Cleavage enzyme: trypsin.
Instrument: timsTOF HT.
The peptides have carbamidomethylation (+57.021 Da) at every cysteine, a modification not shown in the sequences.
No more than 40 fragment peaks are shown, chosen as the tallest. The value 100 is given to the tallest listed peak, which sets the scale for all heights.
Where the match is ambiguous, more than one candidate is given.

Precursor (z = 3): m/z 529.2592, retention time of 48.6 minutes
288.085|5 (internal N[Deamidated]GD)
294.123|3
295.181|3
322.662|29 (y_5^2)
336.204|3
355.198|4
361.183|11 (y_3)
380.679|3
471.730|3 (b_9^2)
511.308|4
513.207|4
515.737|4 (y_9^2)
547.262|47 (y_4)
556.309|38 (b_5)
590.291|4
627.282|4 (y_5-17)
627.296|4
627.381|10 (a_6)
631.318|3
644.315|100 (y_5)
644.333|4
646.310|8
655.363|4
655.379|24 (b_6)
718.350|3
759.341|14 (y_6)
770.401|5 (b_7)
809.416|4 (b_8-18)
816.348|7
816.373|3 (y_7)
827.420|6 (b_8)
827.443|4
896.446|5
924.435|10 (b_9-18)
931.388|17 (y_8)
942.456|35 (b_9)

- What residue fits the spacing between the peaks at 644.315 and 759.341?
  Difference 115.026, in line with aspartate (D) (residue mass 115.027).

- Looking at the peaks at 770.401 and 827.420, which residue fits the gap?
  The gap comes to 57.019. The residue that fits is glycine (G), residue mass 57.021.

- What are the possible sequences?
  - KQLADVN[Deamidated]GDPWEGR [99%]

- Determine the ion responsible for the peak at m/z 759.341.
  The m/z 759.341 peak is y_6, meaning the last 6 residues (DPWEGR), charge 1+.

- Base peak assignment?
  m/z 644.315 is due to y_5, that is, the last 5 residues (PWEGR), charge 1+.

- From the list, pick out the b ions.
  b5, b6, b7, b8 and b9.

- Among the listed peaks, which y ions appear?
  y3, y4, y5, y6, y7, y8 and y9.